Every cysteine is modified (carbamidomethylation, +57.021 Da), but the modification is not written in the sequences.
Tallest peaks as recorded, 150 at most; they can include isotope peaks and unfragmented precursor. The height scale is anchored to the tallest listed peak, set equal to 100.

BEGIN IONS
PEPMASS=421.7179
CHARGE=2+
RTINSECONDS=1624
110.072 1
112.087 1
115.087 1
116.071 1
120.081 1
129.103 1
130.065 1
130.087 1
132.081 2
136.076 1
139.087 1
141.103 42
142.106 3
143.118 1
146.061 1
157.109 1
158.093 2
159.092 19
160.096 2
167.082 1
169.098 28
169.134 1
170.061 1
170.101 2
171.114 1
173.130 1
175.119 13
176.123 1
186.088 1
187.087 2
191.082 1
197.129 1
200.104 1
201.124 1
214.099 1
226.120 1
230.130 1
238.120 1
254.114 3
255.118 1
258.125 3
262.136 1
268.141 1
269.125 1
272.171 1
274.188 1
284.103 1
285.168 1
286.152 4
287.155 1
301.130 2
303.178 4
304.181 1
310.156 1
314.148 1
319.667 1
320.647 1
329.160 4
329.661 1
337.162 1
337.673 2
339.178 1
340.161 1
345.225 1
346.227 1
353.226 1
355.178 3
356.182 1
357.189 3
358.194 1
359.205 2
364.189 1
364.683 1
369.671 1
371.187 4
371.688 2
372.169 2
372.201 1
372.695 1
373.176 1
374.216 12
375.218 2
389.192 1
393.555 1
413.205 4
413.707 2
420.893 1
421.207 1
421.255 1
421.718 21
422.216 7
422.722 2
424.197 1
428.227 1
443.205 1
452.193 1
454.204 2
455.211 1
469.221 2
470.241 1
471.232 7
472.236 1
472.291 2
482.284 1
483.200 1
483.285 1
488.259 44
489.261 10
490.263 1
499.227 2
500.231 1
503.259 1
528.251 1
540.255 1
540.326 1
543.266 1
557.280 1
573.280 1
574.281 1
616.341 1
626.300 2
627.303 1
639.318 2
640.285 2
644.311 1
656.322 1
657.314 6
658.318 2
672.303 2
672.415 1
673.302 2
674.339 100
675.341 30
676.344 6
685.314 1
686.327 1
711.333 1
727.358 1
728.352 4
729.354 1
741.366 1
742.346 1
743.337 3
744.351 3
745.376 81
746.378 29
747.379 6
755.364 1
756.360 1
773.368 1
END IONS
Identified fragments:
112.087: imm R-NH3
141.103: a2+
142.106: a2+ M+1
157.109: y1-H2O+
158.093: y1-NH3+
159.092: imm W
160.096: imm W M+1
169.098: b2+
170.101: b2+ M+1
175.119: y1+
176.123: y1+ M+1
186.088: int(NA)
200.104: int(AQ)
230.130: int(AW-CO)
258.125: int(AW)
285.168: y2-H2O+
286.152: y2-NH3+
287.155: y2-NH3+ M+1
301.130: int(WN)
303.178: y2+
304.181: y2+ M+1
314.148: int(NAQ)
329.160: y5-NH3++
329.661: y5-NH3++ M+1
337.673: y5++
355.178: b3+
356.182: b3+ M+1
357.189: y3-NH3+
358.194: y3-NH3+ M+1
372.169: int(AWN)
374.216: y3+
375.218: y3+ M+1
413.205: precursor-NH3++
413.707: precursor-NH3++ M+1
421.718: precursor++
422.216: precursor++ M+1
422.722: precursor++ M+2
443.205: int(AWNA)
452.193: b4-NH3+
469.221: b4+
471.232: y4-NH3+
472.236: y4-NH3+ M+1
488.259: y4+
489.261: y4+ M+1
490.263: y4+ M+2
540.255: b5+
657.314: y5-NH3+
658.318: y5-NH3+ M+1
674.339: y5+
675.341: y5+ M+1
676.344: y5+ M+2
728.352: y6-NH3+
729.354: y6-NH3+ M+1
745.376: y6+
746.378: y6+ M+1
747.379: y6+ M+2
Peptide matches: {"PAWNAQR": "confident"}
Theoretical neutral mass: 841.4195 Da | Precursor mass error: +2.1 ppm | Cleavages seen: 6 of 6 | Protein match: Synaptotagmin-12 (SYT12, Q8IV01) | Protein positions: 79-85 | Taxon: Homo sapiens | Stretches of unproven order: none

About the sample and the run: Organism of origin: Homo sapiens. MS/MS fragmentation: HCD.